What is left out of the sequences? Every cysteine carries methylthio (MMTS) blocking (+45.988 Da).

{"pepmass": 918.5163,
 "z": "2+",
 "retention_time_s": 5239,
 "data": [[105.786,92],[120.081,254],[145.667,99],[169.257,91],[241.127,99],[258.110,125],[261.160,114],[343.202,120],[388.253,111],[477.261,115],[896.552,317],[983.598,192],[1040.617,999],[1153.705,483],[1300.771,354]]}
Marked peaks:
- y11, 1040.617
- y12, 1153.705
- y13, 1300.771
- y9, 896.552
- imm F, 120.081
- y10, 983.598
- b3-H2O, 258.110
- int LF, 261.160
- y4, 388.253
Proposed sequence: TSSLFFLGSPINIAAAVK (0.90)
Theoretical neutral mass: 1835.0193 Da
Mass error: -0.7 ppm
Bond coverage: 6 of 17
Neutral mass: 1835.018 Da
Order taken from the database: T1-F5, P10-A14, A15-K18

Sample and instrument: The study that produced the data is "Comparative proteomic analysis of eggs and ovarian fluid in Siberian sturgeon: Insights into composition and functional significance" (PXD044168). Species: Acipenser baerii. The peptides result from digestion with trypsin. The peptides were measured on Orbitrap Exploris 480.